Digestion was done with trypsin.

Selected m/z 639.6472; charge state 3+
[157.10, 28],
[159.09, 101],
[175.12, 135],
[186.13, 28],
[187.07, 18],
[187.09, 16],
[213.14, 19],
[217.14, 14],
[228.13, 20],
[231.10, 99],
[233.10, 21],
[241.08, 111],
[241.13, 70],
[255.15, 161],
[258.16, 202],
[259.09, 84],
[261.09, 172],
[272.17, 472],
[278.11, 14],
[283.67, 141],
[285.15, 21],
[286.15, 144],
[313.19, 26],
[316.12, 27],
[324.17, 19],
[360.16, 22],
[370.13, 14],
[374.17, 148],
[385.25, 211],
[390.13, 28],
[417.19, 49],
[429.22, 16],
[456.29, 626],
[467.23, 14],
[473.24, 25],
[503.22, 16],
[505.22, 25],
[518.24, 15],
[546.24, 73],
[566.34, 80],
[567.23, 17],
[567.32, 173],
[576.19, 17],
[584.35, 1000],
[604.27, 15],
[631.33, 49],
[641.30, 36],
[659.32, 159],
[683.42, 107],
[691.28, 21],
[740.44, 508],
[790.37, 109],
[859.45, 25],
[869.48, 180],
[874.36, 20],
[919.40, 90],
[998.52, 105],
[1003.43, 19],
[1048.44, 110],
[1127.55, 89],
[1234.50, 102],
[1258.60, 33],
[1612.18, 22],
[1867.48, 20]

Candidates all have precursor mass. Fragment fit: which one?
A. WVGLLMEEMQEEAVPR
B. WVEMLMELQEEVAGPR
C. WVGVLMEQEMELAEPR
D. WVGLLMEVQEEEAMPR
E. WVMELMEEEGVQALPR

The answer is E, WVMELMEEEGVQALPR.

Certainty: 99%
Interpreted peaks: 157.10 (int. GV), 159.09 (imm(W)), 175.12 (y1+), 187.07 (int. EG), 228.13 (int. VQ), 231.10 (int. EE-CO), 233.10 (int. ME-CO), 241.08 (int. EE-H2O), 255.15 (y2-NH3+), 258.16 (a2+), 259.09 (int. EE), 261.09 (int. ME), 272.17 (y2+), 285.15 (int. GVQ), 286.15 (b2+), 313.19 (int. QAL), 360.16 (int. VME), 374.17 (int. MEL), 385.25 (y3+), 390.13 (int. MEE), 417.19 (b3+), 456.29 (y4+), 473.24 (int. VMEL), 503.22 (int. ELME), 505.22 (int. MELM), 518.24 (a4+), 546.24 (b4+), 567.32 (y5-NH3+), 584.35 (y5+), 631.33 (a5+), 641.30 (b5-H2O+), 659.32 (b5+), 683.42 (y6+), 740.44 (y7+), 790.37 (b6+), 869.48 (y8+), 919.40 (b7+), 998.52 (y9+), 1048.44 (b8+), 1127.55 (y10+), 1234.50 (b10+), 1258.60 (y11+)